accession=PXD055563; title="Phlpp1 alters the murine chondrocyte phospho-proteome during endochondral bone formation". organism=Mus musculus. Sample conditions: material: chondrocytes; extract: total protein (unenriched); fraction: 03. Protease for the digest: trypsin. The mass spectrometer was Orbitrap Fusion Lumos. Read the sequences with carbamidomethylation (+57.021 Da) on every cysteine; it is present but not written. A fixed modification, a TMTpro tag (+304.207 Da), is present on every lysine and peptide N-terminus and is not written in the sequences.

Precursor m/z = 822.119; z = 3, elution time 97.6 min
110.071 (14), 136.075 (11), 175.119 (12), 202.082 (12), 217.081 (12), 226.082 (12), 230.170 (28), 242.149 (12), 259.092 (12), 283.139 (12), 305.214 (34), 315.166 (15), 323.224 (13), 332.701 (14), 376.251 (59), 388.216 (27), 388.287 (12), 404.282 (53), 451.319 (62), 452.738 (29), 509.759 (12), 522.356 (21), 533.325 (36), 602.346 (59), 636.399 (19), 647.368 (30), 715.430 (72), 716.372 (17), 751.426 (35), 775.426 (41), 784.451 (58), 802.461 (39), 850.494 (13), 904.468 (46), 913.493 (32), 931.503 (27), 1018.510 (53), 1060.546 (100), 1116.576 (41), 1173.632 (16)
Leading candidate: APELSEEIQLEAVDNAK (99%)
Modified residues: only the fixed ones
Elemental formula: C95[13C]14H180N22[15N]4O37
Taxon: Mus musculus
Residues the ladder does not order: P2-E3, Q9-A12
Marked peaks:
451.319 y1
522.356 y2
636.399 y3
751.426 y4
850.494 y5
376.251 b1
602.346 b3
715.430 b4
802.461 b5
931.503 b6
1060.546 b7
1173.632 b8
784.451 b5-H2O
913.493 b6-H2O
217.081 int. SE
242.149 int. IQ
259.092 int. EE
305.214 cleaved tag